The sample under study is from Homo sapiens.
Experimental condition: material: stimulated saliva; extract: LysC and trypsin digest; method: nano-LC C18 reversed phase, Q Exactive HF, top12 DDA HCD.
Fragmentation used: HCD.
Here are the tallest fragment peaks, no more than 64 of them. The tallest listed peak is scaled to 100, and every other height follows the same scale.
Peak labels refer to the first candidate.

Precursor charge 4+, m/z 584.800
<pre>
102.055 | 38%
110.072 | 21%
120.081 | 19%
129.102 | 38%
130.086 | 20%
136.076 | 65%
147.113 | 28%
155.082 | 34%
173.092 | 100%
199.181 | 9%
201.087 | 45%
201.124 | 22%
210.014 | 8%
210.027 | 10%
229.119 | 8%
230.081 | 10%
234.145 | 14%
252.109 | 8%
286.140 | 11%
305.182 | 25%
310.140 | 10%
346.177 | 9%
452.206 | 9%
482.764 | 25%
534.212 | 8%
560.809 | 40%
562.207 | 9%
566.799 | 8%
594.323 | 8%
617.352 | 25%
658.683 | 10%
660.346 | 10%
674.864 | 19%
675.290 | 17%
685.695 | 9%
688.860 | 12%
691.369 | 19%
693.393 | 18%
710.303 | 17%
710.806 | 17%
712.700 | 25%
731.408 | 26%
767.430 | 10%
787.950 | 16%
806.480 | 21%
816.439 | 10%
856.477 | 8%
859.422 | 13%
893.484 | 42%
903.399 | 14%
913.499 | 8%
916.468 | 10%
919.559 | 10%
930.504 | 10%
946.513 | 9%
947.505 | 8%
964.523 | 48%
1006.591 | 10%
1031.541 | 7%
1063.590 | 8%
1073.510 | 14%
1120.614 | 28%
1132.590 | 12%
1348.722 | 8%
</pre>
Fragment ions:
147.113  y1
234.145  y2
305.182  y3
893.484  y8
964.523  y9
482.764  y9^2
1063.590  y10
1120.614  y11
560.809  y11^2
617.352  y12^2
1348.722  y13
674.864  y13^2
731.408  y14^2
787.950  y15^2
856.477  y16^2
913.499  y17^2
712.700  y19^3
201.087  b2
129.102  y1-H2O
130.086  y1-NH3
946.513  y9-H2O
173.092  a2
201.124  ID-CO internal
229.119  ID internal
252.109  NH internal
286.140  DIG internal
562.207  YM[Oxidation]NH internal
102.055  imm(E)
110.072  imm(H)
120.081  imm(F)
136.076  imm(Y)
Leading candidate: AEYM[Oxidation]NHLIDIGVAGFRIDASK 50%; else AEYM[Oxidation]NHLIDIGVAGFRLDASK 50%
These differ only by I and L, which have the same mass.
Precursor neutral mass: 2335.171 Da